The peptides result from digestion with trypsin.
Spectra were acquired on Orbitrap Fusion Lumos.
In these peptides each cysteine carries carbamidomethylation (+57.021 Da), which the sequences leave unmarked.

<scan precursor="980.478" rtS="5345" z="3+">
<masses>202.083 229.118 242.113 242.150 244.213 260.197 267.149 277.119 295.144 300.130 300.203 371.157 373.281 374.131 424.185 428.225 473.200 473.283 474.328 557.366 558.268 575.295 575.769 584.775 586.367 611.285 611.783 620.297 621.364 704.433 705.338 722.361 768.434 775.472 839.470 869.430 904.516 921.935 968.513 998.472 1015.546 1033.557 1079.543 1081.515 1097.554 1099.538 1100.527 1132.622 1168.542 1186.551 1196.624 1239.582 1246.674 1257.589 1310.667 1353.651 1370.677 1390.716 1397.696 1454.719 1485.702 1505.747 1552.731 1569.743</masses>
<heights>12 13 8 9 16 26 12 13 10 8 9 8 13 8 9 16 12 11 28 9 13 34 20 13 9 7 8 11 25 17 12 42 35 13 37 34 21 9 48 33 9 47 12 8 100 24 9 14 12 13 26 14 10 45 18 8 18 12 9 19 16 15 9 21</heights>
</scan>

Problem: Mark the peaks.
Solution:
y2	260.20
y3	373.28
y4	474.33
y5	621.36
y6	768.43
y7	839.47
y8	968.51
y9	1097.55
y10	1196.62
y11	1310.67
y12	1397.70
y13	1454.72
y14	1569.74
b4	428.23
b5	575.30
b6	722.36
b7	869.43
b8	998.47
b10	1186.55
b11	1257.59
b12	1370.68
b13	1485.70
b17^2+	921.94
y5-64	557.37
y6-64	704.43
y7-64	775.47
y8-64	904.52
y9-64	1033.56
y9-18	1079.54
y10-64	1132.62
y11-64	1246.67
y13-64	1390.72
y14-64	1505.75
y14-17	1552.73
y20-18^2+	1100.53
b5-17	558.27
b6-17	705.34
b9-18	1081.52
b10-18	1168.54
b10-18^2+	584.78
b11-18	1239.58
b11-18^2+	620.30
b12-17	1353.65
int(SN)	202.08
int(LD)	229.12
int(FF-28)	267.15
int(FE)	277.12
int(FF)	295.14
int(NNA)	300.13
int(DGSN)	374.13
int(FFE)	424.19

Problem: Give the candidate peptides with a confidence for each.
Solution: KNNAFFFETSALDGSNVEEAFM(+15.99)TLLK
Reliability: almost certain, 99%
Also possible: none found

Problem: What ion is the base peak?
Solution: Assignment for m/z 1097.554: y9, i.e. the last 9 residues (EEAFMTLLK), charge 1+.

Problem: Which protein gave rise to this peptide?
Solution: Small GTPase Rab11B (EHI_107250, A0A8U0WPZ4), residues 144 to 169.

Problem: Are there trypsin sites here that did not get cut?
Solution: Number missed: 1, directly after K1.